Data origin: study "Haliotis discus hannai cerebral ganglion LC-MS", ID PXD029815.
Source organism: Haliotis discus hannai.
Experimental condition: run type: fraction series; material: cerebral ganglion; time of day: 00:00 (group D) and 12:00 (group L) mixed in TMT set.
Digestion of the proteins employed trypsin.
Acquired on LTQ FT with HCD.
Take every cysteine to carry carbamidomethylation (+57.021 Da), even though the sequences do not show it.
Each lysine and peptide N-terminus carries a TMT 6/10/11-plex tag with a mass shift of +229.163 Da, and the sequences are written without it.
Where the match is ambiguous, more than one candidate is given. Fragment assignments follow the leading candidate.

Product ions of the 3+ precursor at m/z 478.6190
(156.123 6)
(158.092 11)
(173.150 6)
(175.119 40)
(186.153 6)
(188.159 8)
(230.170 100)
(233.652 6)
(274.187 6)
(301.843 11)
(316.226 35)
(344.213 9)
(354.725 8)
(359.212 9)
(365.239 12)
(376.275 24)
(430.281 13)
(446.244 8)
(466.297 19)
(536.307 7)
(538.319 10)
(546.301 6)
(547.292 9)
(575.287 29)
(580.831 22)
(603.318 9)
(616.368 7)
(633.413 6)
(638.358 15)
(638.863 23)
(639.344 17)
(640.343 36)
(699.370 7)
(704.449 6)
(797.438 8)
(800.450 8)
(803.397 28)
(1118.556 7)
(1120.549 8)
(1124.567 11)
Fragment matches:
  175.119 y1+
  274.187 y2+
  316.226 y3++
  430.281 y5++
  538.319 y7++
  359.212 b1+
  446.244 b2+
  575.287 b3+
  803.397 b5+
  580.831 b6++
  158.092 y1-NH3+
  547.292 a3+
  230.170 cleaved tag
Possible sequences:
  ESELN(deam)KVR (98%)
PTMs: deamidation on N5
Molecular formula: C56[13C]8H110N14[15N]2O20
Monoisotopic mass: 1432.8291 Da
Bonds covered: 6 of 7
Source protein: Paramyosin (A0A286QYA2)
Position in protein: 90-97